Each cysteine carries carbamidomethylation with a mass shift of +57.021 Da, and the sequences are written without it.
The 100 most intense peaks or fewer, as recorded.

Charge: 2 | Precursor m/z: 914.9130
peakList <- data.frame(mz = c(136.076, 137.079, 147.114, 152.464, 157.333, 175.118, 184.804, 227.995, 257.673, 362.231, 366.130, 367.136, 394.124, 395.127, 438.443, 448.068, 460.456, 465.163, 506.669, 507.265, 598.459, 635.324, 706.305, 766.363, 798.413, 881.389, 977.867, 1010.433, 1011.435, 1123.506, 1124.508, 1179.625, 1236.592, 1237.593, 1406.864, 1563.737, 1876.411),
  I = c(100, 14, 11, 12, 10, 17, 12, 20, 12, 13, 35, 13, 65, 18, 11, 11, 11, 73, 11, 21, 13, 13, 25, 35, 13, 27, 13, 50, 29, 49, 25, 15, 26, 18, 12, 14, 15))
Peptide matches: {"[Formyl]-SDYAQLLEDMQNAFR": "85%", "something unlisted": "15%"}
Modified residues: formylation on the N-terminus
Elemental formula: C78H117N21O28S
Monoisotopic mass: 1827.8098 Da
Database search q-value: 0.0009
Protein match: V-type proton ATPase catalytic subunit A (ATP6V1A, P38606)
Protein positions: 599-613
Organism: Homo sapiens
Precursor neutral mass: 1827.811 Da
Fragment matches: Y immonium (136.076) | b4 (465.163) | b3 (394.124) | y8 (1010.433) | y9 (1123.506) | y6 (766.363) | a3 (366.130) | y8 isotope (1011.435) | y7 (881.389) | y10 (1236.592) | b6 (706.305) | y9 isotope (1124.508) | y4 (507.265) | y10 isotope (1237.593) | b3 isotope (395.127) | y1 (175.118) | Y immonium isotope (137.079) | y5 (635.324) | a3 isotope (367.136)

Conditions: The sample derives from Homo sapiens. Experimental condition: strain: VCaP; material: prostate cancer cell line. Proteins were cut into peptides with trypsin. Run on Q Exactive Plus, fragmented with HCD.